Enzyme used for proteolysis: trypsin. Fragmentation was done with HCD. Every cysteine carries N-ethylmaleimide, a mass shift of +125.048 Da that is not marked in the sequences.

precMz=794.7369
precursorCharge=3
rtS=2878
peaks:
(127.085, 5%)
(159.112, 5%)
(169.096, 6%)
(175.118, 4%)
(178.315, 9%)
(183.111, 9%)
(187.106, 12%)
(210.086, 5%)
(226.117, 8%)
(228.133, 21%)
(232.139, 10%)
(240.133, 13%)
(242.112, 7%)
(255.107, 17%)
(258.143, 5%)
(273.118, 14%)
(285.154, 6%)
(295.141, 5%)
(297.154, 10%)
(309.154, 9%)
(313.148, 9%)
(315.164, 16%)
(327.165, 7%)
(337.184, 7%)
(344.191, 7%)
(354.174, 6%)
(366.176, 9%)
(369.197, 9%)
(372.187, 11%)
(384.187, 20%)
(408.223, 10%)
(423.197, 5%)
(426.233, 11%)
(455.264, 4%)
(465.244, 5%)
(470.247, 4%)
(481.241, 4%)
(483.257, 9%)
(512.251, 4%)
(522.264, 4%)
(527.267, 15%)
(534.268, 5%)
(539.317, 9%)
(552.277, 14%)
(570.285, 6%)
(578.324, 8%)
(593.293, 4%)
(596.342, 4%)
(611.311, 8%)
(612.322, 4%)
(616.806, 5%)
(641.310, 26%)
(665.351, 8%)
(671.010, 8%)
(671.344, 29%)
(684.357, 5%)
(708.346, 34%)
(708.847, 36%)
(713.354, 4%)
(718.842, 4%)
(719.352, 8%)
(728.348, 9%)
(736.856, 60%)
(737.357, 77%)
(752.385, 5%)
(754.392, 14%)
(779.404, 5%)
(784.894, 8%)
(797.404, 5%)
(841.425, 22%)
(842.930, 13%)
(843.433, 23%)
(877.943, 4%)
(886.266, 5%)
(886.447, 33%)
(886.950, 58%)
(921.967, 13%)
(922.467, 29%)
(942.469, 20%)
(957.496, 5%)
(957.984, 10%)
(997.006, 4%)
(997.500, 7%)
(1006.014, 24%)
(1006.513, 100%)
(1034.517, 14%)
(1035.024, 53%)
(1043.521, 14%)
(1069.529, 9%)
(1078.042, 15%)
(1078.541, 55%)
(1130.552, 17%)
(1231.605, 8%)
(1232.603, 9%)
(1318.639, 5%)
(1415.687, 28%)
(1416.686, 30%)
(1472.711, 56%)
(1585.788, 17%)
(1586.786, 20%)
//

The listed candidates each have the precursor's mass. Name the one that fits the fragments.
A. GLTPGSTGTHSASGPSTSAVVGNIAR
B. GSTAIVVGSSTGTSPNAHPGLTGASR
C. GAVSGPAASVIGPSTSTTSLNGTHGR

It's C: GAVSGPAASVIGPSTSTTSLNGTHGR. b and y ions matched in the spectrum: 4 for A, 3 for B and 31 for C.

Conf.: 0.99
Annotation:
ion	m/z
internal-VS-28	159.112
internal-PA	169.096
y1	175.118
internal-VS	187.106
internal-GPA	226.117
b3	228.133
y2	232.139
internal-PAA	240.133
internal-SGP	242.112
internal-NGT-18	255.107
internal-AVS	258.143
internal-NGT	273.118
internal-LNG	285.154
b4-18	297.154
internal-SGPA	313.148
b4	315.164
internal-PAAS	327.165
a5	344.191
b5-18	354.174
y3	369.197
b5	372.187
internal-PAASV	426.233
y4	470.247
y10^2+	522.264
y5	527.267
internal-PAASVI	539.317
b8-18	593.293
b8	611.311
y6	641.310
y14^2+	708.346
y14^2+ M+1	708.847
y15-17^2+	728.348
y15^2+	736.856
y7-17	737.357
y7	754.392
b10-18	779.404
y16-17^2+	784.894
b10	797.404
y8	841.425
y17^2+	842.930
y17^2+ M+1	843.433
y18-17^2+	877.943
y18^2+	886.447
y18^2+ M+1	886.950
y19^2+	921.967
y9	942.469
y20^2+	957.496
y21-18^2+	997.006
y21-17^2+	997.500
y21^2+	1006.014
y22^2+	1034.517
y10	1043.521
y23-17^2+	1069.529
y23^2+	1078.042
y11	1130.552
y12	1231.605
y12 M+1	1232.603
y13	1318.639
y14	1415.687
y14 M+1	1416.686
y15	1472.711
y16	1585.788
y16 M+1	1586.786